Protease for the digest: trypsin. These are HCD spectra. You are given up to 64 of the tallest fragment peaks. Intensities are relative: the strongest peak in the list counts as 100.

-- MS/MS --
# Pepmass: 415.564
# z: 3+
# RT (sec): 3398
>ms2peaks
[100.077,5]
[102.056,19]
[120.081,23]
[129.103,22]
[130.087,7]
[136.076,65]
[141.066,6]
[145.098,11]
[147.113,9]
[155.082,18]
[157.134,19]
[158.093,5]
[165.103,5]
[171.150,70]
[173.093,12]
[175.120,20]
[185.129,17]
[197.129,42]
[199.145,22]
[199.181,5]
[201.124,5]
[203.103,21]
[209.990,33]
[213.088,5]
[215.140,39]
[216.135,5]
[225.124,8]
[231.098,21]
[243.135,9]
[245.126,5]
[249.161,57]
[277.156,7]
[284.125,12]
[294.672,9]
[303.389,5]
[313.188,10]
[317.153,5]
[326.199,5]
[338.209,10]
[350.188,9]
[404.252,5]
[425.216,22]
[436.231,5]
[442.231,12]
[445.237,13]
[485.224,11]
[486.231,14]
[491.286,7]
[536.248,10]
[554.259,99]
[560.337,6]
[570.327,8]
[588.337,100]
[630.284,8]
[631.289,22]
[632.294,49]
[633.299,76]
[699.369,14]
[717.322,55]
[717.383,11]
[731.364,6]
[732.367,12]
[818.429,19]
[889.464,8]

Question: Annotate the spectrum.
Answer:
a(1) 102.06
y(1)-H2O 129.10
y(1)-NH3 130.09
y(1) 147.11
a(2) 215.14
b(2)-H2O 225.12
b(2) 243.14
y(5)++ 294.67
int(PSK) 313.19
b(3)-H2O 338.21
y(6)-H2O++ 350.19
y(3) 404.25
y(8)-H2O++ 436.23
int(EPSK) 442.23
y(8)++ 445.24
y(4) 491.29
y(5)-H2O 570.33
y(5) 588.34
y(6)-H2O 699.37
y(6) 717.38
y(7) 818.43
y(8) 889.46

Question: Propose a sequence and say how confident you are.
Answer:
1. ELLATEPSKEK (0.99)

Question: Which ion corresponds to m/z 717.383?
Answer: Identity of m/z 717.383: y(6) - the last 6 residues (EPSKEK), charge 1+.

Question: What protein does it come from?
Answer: Carboxylic ester hydrolase (alpha-Est7, Q9VIB5), residues 380 to 390.

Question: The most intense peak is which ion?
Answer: You are looking at y(5) at m/z 588.337, which corresponds to the last 5 residues (PSKEK), charge 1+.